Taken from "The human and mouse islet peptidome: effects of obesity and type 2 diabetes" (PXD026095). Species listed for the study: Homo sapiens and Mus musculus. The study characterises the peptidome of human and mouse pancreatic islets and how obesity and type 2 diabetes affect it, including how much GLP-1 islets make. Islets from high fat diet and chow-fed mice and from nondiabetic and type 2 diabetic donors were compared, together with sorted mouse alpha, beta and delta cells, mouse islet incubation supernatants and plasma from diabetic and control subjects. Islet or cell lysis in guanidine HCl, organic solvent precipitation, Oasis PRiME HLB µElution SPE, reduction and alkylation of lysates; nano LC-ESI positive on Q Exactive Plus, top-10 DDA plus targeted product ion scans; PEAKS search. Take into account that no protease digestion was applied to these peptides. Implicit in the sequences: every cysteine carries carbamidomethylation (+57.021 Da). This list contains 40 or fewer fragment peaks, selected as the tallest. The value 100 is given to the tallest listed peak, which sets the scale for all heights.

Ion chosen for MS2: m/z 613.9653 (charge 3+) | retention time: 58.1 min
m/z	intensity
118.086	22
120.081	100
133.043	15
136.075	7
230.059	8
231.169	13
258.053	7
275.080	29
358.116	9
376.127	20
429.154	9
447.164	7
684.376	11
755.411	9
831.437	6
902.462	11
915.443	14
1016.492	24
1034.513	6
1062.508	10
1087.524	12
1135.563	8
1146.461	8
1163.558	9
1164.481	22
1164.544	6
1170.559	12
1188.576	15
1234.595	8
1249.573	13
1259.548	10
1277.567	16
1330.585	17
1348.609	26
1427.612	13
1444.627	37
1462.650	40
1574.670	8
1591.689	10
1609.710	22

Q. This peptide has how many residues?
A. 16 residues in total.

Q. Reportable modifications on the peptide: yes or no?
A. Nope.

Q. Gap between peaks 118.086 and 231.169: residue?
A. Here the gap is 113.083, a match for leucine or isoleucine (L/I) with its residue mass of 113.084.

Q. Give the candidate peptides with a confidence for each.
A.
1. CNTATCATQRLANFLV | 0.99

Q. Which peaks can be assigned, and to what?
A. 118.086 = y1+ | 120.081 = immonium F | 133.043 = a1+ | 231.169 = y2+ | 258.053 = b2-NH3+ | 275.080 = b2+ | 358.116 = b3-H2O+ | 376.127 = b3+ | 429.154 = b4-H2O+ | 447.164 = b4+ | 1164.481 = b10+ | 1249.573 = a11+ | 1259.548 = b11-H2O+ | 1277.567 = b11+ | 1330.585 = b12-H2O+ | 1348.609 = b12+ | 1444.627 = b13-H2O+ | 1462.650 = b13+ | 1591.689 = b14-H2O+ | 1609.710 = b14+

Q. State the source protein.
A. Islet amyloid polypeptide (IAPP, P10997, Homo sapiens), residues 35 to 50 (not unique: other genes encoding it, 1).

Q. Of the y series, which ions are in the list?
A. y1 and y2.

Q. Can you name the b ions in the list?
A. b2, b3, b4, b10, b11, b12, b13 and b14.